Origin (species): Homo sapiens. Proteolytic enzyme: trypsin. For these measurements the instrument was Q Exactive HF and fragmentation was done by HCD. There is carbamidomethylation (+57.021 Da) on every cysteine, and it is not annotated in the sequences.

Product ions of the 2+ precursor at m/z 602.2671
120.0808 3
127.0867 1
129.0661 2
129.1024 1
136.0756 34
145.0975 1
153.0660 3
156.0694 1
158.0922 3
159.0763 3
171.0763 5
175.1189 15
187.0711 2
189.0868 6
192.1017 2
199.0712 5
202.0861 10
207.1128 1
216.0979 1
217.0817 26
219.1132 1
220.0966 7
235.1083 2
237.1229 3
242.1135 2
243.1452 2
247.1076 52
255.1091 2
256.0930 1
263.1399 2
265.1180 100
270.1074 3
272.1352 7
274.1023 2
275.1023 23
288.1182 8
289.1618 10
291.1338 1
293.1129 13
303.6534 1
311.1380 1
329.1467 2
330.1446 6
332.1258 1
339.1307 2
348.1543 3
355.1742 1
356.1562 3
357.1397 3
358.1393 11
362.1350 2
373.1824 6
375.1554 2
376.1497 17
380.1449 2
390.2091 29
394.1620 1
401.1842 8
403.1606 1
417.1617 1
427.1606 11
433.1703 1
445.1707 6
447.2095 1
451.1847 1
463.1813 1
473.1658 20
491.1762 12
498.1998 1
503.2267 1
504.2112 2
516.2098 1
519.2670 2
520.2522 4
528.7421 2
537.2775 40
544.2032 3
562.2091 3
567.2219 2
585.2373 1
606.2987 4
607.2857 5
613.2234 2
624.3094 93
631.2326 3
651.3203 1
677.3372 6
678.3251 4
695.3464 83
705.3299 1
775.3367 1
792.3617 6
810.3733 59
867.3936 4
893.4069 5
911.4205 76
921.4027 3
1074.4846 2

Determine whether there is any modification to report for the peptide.
The answer is no.

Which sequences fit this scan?
EYTDASFTNR
Estimated confidence: secure

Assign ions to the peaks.
175.12 -> y1; 289.16 -> y2; 390.21 -> y3; 537.28 -> y4; 624.31 -> y5; 695.35 -> y6; 810.37 -> y7; 911.42 -> y8; 1074.48 -> y9; 293.11 -> b2; 394.16 -> b3; 158.09 -> y1-NH3; 272.14 -> y2-NH3; 373.18 -> y3-NH3; 519.27 -> y4-H2O; 520.25 -> y4-NH3; 606.30 -> y5-H2O; 607.29 -> y5-NH3; 303.65 -> y5-H2O++; 677.34 -> y6-H2O; 678.33 -> y6-NH3; 792.36 -> y7-H2O; 893.41 -> y8-H2O; 447.21 -> y8-H2O++; 528.74 -> y9-H2O++; 275.10 -> b2-H2O; 376.15 -> b3-H2O; 491.18 -> b4-H2O; 562.21 -> b5-H2O; 265.12 -> a2; 159.08 -> internal AS; 187.07 -> internal DA; 189.09 -> internal TD-CO; 199.07 -> internal TD-H2O; 207.11 -> internal SF-CO; 216.10 -> internal TN; 217.08 -> internal TD; 235.11 -> internal SF; 256.09 -> internal DAS-H2O; 270.11 -> internal TDA-H2O; 274.10 -> internal DAS; 288.12 -> internal TDA; 362.14 -> internal YTD-H2O; 380.14 -> internal YTD; 451.18 -> internal YTDA; 120.08 -> imm. F; 136.08 -> imm. Y